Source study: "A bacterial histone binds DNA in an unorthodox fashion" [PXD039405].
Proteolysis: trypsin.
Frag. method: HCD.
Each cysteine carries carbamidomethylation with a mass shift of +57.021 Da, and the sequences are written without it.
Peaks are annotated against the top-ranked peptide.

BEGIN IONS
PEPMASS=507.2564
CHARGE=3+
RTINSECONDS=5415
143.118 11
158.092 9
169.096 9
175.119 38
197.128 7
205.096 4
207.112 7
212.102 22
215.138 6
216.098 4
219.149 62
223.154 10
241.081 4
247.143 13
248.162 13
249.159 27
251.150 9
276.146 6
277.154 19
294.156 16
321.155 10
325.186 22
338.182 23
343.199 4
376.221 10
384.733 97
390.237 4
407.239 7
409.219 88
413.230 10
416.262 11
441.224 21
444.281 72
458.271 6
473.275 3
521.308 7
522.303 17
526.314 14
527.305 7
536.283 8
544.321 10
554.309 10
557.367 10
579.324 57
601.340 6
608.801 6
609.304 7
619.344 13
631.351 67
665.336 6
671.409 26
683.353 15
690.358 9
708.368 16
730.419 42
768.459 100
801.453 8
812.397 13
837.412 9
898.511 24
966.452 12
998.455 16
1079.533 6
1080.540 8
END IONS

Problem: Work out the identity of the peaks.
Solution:
175.119: y1
338.182: y2
409.219: y3
522.303: y4
579.324: y5
708.368: y6
837.412: y7
966.452: y8
1079.533: y9
608.801: y10^2+
205.096: b2
441.224: b4
554.309: b5
683.353: b6
812.397: b7
998.455: b9
158.092: y1-NH3
321.155: y2-NH3
690.358: y6-H2O
665.336: b6-H2O
413.230: a4
526.314: a5
294.156: internal GVH
407.239: internal GVHI
609.304: y10^2+ iso1
1080.540: y9 iso1

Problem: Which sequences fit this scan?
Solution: FGVHIEEEGLAYR (99%)

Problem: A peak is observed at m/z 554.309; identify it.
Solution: The peak at m/z 554.309 is assigned to b5, which represents the first 5 residues (FGVHI), charge 1+.

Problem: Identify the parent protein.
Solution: Alkyl hydroperoxide reductase C (B9G79_06685, A0A1Z3N751, Bdellovibrio bacteriovorus), residues 109 to 121 (not unique: other genes encoding it, 1).

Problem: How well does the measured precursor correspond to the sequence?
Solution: With a calculated m/z of 507.2562, the error comes to +0.4 ppm.